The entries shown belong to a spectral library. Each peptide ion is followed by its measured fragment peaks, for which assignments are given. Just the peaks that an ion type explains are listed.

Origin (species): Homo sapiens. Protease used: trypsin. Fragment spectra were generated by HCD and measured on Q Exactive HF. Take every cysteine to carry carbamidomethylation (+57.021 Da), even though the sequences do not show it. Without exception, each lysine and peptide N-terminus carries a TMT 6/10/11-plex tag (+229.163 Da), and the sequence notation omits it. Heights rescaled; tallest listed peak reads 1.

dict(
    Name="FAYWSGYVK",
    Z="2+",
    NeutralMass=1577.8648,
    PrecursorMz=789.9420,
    peakList={120.081: (0.15, "F immonium"), 136.076: (0.11, "Y immonium"), 159.092: (0.08, "W immonium"), 230.170: (1.00, "cleaved tag"), 308.124: (0.03, "int SGY"), 349.244: (0.14, "a1"), 376.276: (0.28, "y1"), 377.239: (0.29, "b1"), 420.281: (0.09, "a2"), 448.276: (0.31, "b2"), 475.344: (0.10, "y2"), 583.345: (0.09, "a3"), 611.339: (0.20, "b3"), 638.408: (0.04, "y3"), 695.429: (0.08, "y4"), 769.424: (0.04, "a4"), 782.460: (0.10, "y5"), 797.421: (0.03, "b4"), 884.454: (0.03, "b5"), 941.471: (0.04, "b6"), 968.540: (0.04, "y6"), 1076.541: (0.04, "a7"), 1104.540: (0.02, "b7"), 1202.647: (0.02, "y8")}
)
P(correct): 0.99

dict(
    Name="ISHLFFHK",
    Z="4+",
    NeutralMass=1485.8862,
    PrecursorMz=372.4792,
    peakList={110.072: (1.00, "H immonium"), 120.081: (0.38, "F immonium"), 197.103: (0.02, "int SH-CO"), 207.088: (0.01, "int SH-H2O"), 223.155: (0.02, "int HL-CO"), 225.098: (0.03, "int SH"), 230.170: (0.46, "cleaved tag"), 233.165: (0.08, "int LF-CO"), 251.150: (0.03, "int HL"), 257.140: (0.03, "int FH-CO"), 257.171: (0.23, "y2^2+"), 261.160: (0.03, "int LF"), 275.171: (0.02, "b3-H2O^2+"), 284.176: (0.11, "b3^2+"), 285.135: (0.04, "int FH"), 315.259: (0.12, "a1"), 330.705: (0.04, "y3^2+"), 338.182: (0.02, "int SHL"), 340.718: (0.05, "b4^2+"), 343.254: (0.17, "b1"), 359.249: (0.01, "y1-NH3"), 376.276: (0.43, "y1"), 402.291: (0.05, "a2"), 404.240: (0.01, "y4^2+"), 412.276: (0.08, "b2-H2O"), 414.253: (0.01, "b5^2+"), 430.286: (0.26, "b2"), 513.335: (0.14, "y2"), 539.351: (0.06, "a3"), 549.335: (0.05, "b3-H2O"), 567.346: (0.27, "b3"), 660.404: (0.04, "y3"), 680.430: (0.03, "b4"), 807.472: (0.02, "y4")}
)
P(correct): 0.99